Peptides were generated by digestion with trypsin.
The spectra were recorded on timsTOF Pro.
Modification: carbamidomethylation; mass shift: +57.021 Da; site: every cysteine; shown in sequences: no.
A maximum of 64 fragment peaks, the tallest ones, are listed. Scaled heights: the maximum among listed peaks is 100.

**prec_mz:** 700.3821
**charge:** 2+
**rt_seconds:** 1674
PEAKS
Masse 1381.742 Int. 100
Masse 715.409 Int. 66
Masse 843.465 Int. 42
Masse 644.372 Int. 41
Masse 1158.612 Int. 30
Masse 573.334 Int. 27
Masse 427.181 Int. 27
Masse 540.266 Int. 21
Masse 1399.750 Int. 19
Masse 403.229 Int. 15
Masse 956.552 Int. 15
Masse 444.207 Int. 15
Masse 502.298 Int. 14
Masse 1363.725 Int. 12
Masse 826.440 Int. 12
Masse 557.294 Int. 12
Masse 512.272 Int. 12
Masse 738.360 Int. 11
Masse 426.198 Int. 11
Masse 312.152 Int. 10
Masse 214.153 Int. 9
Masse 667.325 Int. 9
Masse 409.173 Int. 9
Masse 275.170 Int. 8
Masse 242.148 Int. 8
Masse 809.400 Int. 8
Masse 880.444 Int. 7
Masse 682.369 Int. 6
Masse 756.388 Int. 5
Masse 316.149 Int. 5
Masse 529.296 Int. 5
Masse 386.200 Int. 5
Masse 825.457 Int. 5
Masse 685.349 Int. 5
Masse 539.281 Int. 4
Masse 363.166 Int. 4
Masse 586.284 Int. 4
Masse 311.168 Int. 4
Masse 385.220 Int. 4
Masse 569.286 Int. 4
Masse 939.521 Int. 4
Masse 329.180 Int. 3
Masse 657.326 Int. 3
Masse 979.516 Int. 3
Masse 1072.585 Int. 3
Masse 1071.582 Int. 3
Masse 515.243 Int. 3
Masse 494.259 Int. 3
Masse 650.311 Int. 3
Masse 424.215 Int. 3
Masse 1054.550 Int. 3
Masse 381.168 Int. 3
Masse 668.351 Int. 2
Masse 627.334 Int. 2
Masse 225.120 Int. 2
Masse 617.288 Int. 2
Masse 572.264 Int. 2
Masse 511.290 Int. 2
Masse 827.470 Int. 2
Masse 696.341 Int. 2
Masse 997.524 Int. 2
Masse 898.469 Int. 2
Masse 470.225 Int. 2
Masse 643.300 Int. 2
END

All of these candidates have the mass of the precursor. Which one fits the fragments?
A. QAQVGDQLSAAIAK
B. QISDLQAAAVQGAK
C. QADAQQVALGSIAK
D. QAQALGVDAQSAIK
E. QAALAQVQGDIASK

Answer: B

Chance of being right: 0.99
Assigned peaks: y3+ = 275.170 | y4+ = 403.229 | y5+ = 502.298 | y6+ = 573.334 | y7+ = 644.372 | y8+ = 715.409 | y9+ = 843.465 | y10+ = 956.552 | y11+ = 1071.582 | y12+ = 1158.612 | b2+ = 242.148 | b3+ = 329.180 | b4+ = 444.207 | b5+ = 557.294 | b6+ = 685.349 | b7+ = 756.388 | b9+ = 898.469 | b10+ = 997.524 | y4-H2O+ = 385.220 | y4-NH3+ = 386.200 | y9-NH3+ = 826.440 | y10-NH3+ = 939.521 | y11-NH3+ = 1054.550 | b2-NH3+ = 225.120 | b3-H2O+ = 311.168 | b3-NH3+ = 312.152 | b4-H2O+ = 426.198 | b4-NH3+ = 427.181 | b5-H2O+ = 539.281 | b5-NH3+ = 540.266 | b9-H2O+ = 880.444 | b10-H2O+ = 979.516 | a2+ = 214.153 | a5+ = 529.296 | prec+ = 1399.750 | int(ISD) = 316.149 | y11+ isotope = 1072.585